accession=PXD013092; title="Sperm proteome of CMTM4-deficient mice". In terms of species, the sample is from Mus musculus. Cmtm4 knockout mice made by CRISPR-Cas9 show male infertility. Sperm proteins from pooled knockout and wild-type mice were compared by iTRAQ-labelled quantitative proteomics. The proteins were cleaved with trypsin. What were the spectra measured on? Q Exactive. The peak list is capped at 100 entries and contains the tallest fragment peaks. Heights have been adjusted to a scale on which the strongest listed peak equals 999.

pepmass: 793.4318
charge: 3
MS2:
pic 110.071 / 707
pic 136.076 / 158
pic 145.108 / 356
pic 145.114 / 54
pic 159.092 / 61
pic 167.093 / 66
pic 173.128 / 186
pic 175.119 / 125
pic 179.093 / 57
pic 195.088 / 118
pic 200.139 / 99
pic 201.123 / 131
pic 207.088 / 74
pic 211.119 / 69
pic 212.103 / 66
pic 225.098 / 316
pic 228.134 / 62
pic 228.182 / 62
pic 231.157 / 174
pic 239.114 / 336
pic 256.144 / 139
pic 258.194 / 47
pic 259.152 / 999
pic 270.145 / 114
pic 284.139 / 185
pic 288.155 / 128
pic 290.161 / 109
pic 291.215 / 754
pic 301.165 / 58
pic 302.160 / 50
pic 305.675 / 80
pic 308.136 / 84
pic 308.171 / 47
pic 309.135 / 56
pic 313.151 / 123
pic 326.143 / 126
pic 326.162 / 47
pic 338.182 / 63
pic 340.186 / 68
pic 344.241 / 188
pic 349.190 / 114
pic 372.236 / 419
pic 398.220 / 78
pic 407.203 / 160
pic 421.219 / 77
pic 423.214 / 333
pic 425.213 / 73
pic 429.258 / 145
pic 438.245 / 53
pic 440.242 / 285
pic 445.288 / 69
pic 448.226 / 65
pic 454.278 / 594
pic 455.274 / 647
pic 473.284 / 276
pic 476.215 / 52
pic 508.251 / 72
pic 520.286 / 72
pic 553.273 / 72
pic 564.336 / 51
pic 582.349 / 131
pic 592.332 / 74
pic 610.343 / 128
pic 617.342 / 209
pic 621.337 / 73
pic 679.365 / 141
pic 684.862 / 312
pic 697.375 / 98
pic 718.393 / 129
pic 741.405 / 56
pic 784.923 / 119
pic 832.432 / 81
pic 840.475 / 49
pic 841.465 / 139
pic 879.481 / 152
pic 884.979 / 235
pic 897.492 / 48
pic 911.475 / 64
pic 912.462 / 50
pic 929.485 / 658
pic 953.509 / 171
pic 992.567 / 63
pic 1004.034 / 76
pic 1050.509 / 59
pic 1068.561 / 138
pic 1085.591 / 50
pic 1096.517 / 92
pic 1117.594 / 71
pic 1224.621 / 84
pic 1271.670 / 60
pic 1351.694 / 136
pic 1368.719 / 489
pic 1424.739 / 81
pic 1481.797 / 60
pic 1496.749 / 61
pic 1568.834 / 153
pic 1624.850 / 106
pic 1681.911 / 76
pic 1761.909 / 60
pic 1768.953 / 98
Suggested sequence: [iTRAQ4plex]-NLTHSLSLPWRPNTYYK[iTRAQ4plex] (firm, 99%)
PTMs: an iTRAQ 4-plex tag on the N-terminus and an iTRAQ 4-plex tag on K17
Molecular formula: C105[13C]6H168N28[15N]2O28
Calculated mass: 2377.2786 Da
Precursor mass error: -2.1 ppm
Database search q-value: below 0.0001
From protein: Tektin-3 (Tekt3, Q6X6Z7)
Protein's organism: Mus musculus
Neutral mass: 2377.274 Da
Order taken from the database: none
Ion assignments: y1 = 291.215, y2 = 454.278, y3 = 617.342, y4 = 718.393, y5 = 832.432, y6 = 929.485, y7 = 1085.591, y8 = 1271.670, y9 = 1368.719, y9++ = 684.862, y10 = 1481.797, y10++ = 741.405, y11 = 1568.834, y11++ = 784.923, y12 = 1681.911, y12++ = 841.465, y13 = 1768.953, y13++ = 884.979, y14++ = 953.509, y15++ = 1004.034, b1 = 259.152, b2 = 372.236, b3 = 473.284, b4 = 610.343, b4++ = 305.675, b5 = 697.375, b5++ = 349.190, b7 = 897.492, y6-H2O = 911.475, y6-NH3 = 912.462, y7-NH3 = 1068.561, y9-NH3 = 1351.694, b3-H2O = 455.274, b4-H2O = 592.332, b5-H2O = 679.365, b5-H2O++ = 340.186, b7-H2O = 879.481, b7-H2O++ = 440.242, b8-H2O = 992.567, a1 = 231.157, a2 = 344.241, a3 = 445.288, a4 = 582.349, int SL-CO = 173.128, int SL = 201.123, int HS-H2O = 207.088, int TH-CO = 211.119, int PN = 212.103, int HS = 225.098, int TH = 239.114, int PW-CO = 256.144, int SLS-H2O = 270.145, int PW = 284.139, int SLS = 288.155, int PNT = 313.151, int HSL = 338.182, int HSLS = 425.213, int PNTY = 476.215, immonium H = 110.071, immonium Y = 136.076, immonium W = 159.092, intact tag = 145.108